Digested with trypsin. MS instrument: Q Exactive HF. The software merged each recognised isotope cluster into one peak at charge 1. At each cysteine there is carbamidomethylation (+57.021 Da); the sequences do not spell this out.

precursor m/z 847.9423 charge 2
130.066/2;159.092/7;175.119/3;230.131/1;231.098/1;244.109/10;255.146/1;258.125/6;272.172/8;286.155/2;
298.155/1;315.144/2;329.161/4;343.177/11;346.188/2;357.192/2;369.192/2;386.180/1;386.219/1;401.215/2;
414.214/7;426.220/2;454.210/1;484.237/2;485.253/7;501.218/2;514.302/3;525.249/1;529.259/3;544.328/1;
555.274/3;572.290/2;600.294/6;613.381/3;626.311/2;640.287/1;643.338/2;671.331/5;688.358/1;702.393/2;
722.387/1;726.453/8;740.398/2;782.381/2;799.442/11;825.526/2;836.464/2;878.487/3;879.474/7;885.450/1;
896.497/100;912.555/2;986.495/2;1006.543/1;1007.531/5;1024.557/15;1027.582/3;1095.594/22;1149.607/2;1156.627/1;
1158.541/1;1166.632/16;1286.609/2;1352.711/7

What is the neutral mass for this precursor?
1693.870 Da [(m/z − 1.00728) × 2].

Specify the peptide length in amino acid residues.
16 residues in total.

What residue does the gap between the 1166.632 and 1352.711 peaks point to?
Measured gap 186.079 versus residue mass 186.079: a match to tryptophan (W).

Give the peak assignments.
immonium W at 159.092, y1 at 175.119, WA-CO internal at 230.131, b2 at 244.109, WA internal at 258.125, VW internal at 286.155, WAA internal at 329.161, b3 at 343.177, y3-NH3 at 357.192, GVWA internal at 414.214, b4 at 529.259, b5 at 600.294, a6 at 643.338, b6 at 671.331, y7 at 702.393, y8 at 799.442, y9-H2O at 878.487, y9-NH3 at 879.474, y9 at 896.497, y10-H2O at 1006.543, y10-NH3 at 1007.531, y10 at 1024.557, y11 at 1095.594, y12-NH3 at 1149.607, y12 at 1166.632, y13 at 1352.711

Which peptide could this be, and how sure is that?
WGVWAAQPPGTGLQAR (confidence 0.99)

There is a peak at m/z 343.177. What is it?
m/z 343.177, ion b3, the first 3 residues (WGV), charge 1+.

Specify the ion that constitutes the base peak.
The signal at m/z 896.497 is annotated y9: the last 9 residues (PPGTGLQAR), charge 1+.

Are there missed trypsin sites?
None.

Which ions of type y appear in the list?
y1, y7, y8, y9, y10, y11, y12 and y13.